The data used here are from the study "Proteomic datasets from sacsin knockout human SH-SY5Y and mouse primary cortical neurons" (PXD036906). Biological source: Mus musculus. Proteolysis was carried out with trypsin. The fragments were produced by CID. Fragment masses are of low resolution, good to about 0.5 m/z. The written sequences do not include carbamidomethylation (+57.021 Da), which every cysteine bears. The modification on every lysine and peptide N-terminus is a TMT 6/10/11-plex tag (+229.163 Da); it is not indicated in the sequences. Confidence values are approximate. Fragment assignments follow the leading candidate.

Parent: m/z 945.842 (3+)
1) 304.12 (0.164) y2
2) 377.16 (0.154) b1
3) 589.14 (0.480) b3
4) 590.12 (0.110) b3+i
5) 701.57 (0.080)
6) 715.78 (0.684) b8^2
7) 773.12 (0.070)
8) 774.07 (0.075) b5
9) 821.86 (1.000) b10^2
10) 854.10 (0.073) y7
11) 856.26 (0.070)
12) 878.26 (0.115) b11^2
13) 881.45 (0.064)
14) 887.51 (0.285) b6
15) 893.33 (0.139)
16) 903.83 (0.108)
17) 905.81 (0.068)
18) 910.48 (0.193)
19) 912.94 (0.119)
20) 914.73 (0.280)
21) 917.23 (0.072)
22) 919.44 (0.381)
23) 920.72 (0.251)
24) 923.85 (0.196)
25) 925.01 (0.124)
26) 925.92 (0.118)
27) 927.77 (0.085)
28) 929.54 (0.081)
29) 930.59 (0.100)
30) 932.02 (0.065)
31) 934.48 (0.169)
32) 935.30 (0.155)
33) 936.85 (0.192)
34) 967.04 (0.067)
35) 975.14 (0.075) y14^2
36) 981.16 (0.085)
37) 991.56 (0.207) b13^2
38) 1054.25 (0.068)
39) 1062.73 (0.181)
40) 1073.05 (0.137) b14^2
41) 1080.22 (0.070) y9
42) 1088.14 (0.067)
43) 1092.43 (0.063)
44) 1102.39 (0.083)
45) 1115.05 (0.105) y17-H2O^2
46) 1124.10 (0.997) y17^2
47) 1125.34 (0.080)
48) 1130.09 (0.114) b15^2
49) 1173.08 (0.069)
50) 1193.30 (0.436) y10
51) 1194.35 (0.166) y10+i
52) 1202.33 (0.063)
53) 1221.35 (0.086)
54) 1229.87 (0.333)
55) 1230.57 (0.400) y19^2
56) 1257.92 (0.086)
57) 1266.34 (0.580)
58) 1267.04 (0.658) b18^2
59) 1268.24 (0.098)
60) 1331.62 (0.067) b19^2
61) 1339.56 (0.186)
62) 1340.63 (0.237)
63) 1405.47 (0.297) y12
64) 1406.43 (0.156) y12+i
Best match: FPDGQIWKPDILLYNSADER
Confidence in the match: 0.99
Matched intensity: 56%
Backbone bonds with an ion: 12 of 19
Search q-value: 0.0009
Source protein: Neuronal acetylcholine receptor subunit alpha-7 (Chrna7, P49582)
Protein positions: 102-121
Taxon: Mus musculus
Residues the ladder does not order: P2-D3, G4-Q5, W7-K8, P9-D10, S16-D18